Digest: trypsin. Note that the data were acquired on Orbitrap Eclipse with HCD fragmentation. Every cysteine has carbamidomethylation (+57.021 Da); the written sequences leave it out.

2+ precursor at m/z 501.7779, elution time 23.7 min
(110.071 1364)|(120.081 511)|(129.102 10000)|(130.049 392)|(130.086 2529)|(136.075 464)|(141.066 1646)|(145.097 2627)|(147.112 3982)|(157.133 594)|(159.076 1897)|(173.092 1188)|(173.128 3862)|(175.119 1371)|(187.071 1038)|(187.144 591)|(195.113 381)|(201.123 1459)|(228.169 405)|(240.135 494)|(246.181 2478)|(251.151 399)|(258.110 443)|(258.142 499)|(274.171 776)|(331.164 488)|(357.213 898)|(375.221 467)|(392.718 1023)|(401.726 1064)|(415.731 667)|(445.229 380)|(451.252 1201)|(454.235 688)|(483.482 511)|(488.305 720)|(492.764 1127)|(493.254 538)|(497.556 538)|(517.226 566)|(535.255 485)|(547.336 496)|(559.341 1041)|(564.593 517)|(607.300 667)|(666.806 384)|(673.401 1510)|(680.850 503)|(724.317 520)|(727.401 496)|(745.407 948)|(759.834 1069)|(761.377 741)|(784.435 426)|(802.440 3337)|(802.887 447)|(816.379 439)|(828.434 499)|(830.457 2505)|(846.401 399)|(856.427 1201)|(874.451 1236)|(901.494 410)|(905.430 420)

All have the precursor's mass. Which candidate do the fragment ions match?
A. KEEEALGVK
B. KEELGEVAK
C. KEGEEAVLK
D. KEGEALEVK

The answer is D, KEGEALEVK. For the b and y ions, the match counts are 6 for A, 5 for B, 6 for C and 9 for D.

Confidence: 0.99
Assignments: y1-H2O (129.102), y1-NH3 (130.086), y1 (147.112), y2-H2O (228.169), b2-H2O (240.135), y2 (246.181), b2 (258.142), y3-H2O (357.213), y3 (375.221), y4 (488.305), precursor-H2O^2+ (492.764), precursor-NH3^2+ (493.254), y5 (559.341), y7-H2O (727.401), y7 (745.407), b8 (856.427), y8 (874.451)